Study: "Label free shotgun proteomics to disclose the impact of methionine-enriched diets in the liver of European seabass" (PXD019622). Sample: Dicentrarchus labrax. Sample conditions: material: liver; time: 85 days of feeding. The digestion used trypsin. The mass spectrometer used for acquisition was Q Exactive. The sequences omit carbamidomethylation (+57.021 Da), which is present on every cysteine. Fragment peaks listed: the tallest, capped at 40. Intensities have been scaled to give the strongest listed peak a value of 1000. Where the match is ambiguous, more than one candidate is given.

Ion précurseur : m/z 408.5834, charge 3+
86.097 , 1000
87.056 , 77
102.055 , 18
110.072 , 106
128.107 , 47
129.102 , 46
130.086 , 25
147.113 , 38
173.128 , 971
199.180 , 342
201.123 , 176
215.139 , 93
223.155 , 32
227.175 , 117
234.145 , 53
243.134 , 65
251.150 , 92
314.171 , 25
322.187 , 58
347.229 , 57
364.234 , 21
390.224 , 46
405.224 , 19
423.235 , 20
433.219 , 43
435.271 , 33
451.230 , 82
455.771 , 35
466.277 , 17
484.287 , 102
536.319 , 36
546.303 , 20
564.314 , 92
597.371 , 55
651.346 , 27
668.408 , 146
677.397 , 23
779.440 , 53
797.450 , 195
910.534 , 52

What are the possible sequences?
{"SLLLEALHLSK": "almost certain, 99%"}

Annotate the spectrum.
86.10 is Imm-L/I, 102.06 is Imm-E, 110.07 is Imm-H, 129.10 is y1-H2O, 130.09 is y1-NH3, 147.11 is y1, 173.13 is a2, 199.18 is int LL-CO, 201.12 is b2, 215.14 is int LE-CO, 223.16 is int LH-CO, 227.18 is int LL, 234.15 is y2, 243.13 is int LE, 251.15 is int LH, 314.17 is int LEA, 322.19 is int ALH, 347.23 is y3, 364.23 is int LHL, 390.22 is y7-H2O++, 435.27 is int ALHL, 451.23 is int EALH, 455.77 is y8++, 466.28 is y4-H2O, 484.29 is y4, 597.37 is y5, 668.41 is y6, 779.44 is y7-H2O, 797.45 is y7, 910.53 is y8

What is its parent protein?
Proline dehydrogenase (PRODH2, E6ZH40), residues 286 to 296.

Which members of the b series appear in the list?
b2.

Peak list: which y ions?
y1, y2, y3, y4, y5, y6, y7 and y8.